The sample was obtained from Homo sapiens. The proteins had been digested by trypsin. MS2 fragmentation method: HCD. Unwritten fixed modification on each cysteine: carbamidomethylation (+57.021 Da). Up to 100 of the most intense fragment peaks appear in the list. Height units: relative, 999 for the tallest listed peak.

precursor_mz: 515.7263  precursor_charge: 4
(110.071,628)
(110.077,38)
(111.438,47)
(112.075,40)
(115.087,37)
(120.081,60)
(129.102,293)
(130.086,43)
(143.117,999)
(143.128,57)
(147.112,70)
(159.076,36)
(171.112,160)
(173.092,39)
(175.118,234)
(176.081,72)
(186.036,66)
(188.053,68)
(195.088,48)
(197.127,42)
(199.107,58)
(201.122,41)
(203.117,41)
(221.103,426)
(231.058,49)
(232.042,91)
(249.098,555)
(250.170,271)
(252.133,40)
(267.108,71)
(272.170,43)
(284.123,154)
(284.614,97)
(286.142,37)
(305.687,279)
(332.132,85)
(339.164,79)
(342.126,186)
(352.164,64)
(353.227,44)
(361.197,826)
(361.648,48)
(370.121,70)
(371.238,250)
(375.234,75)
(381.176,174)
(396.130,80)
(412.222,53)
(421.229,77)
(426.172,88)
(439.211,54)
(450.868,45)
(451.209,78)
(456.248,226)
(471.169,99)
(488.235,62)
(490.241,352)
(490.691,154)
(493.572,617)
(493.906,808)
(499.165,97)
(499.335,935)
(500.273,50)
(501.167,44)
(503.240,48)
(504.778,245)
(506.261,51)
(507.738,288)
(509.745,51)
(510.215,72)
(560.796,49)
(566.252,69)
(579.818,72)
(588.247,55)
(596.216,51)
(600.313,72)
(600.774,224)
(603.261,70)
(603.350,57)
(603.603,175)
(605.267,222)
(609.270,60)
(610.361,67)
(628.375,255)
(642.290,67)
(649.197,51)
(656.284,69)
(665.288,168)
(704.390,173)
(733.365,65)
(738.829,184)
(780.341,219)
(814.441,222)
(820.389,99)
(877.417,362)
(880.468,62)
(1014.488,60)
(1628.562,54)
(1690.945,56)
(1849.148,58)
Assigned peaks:
  175.118 y(1) +R
  361.197 y(2) +W
  490.241 y(3) +E
  605.267 y(4) +D
  733.365 y(5) +K
  820.389 y(6) +S
  877.417 y(7) +G
  439.211 y(7)^2
  1014.488 y(8) +H
  507.738 y(8)^2
  600.774 y(10)^2 +GE
  665.288 y(11)^2 +E
  738.829 y(12)^2 +F
  171.112 b(2) +AV
  588.247 y(4)-NH3
  656.284 y(11)-H2O^2
  143.117 a(2)
  110.071 imm. H
  120.081 imm. F
Call: AVEHM(ox)FEGEHGSKDEWR
Match confidence: confident, 99%
Formula: C88H126N26O30S
Theoretical neutral mass: 2058.8854 Da
Matched intensity: 33%
Observed mass: 2058.876 Da
Residues the ladder does not order: A1-V2, E3-M5, G8-E9